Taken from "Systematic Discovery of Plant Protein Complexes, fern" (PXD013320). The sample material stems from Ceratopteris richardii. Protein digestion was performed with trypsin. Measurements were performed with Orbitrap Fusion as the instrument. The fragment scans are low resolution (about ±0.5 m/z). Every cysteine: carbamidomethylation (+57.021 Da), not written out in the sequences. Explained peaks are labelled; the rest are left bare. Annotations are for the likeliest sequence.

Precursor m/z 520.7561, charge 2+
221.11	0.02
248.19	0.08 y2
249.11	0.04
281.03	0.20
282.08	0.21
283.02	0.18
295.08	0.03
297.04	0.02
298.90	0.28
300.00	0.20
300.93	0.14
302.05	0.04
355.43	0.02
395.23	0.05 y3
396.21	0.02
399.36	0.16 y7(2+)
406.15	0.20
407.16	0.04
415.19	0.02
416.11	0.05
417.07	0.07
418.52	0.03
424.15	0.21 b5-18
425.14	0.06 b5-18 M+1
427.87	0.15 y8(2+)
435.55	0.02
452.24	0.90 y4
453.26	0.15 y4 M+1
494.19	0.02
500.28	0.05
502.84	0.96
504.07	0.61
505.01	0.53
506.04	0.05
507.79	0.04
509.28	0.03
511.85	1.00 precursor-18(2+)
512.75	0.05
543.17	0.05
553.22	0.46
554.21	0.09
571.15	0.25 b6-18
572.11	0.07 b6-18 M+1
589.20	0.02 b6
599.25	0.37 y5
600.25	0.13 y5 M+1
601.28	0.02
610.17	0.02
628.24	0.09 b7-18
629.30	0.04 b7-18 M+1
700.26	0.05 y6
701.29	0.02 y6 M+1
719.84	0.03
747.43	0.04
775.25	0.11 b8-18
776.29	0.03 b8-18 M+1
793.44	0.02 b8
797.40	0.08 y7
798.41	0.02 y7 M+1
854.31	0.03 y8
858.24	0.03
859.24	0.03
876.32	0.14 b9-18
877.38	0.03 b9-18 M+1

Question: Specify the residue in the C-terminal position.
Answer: K (lysine).

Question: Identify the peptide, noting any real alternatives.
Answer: EGGPTFGFTK (99%)

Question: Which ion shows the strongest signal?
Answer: The peak at m/z 511.85 is the ion precursor-18(2+), which here means the whole peptide after loss of water.

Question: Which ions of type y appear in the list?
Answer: y2, y3, y4, y5, y6, y7 and y8.

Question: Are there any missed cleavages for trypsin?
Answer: Zero.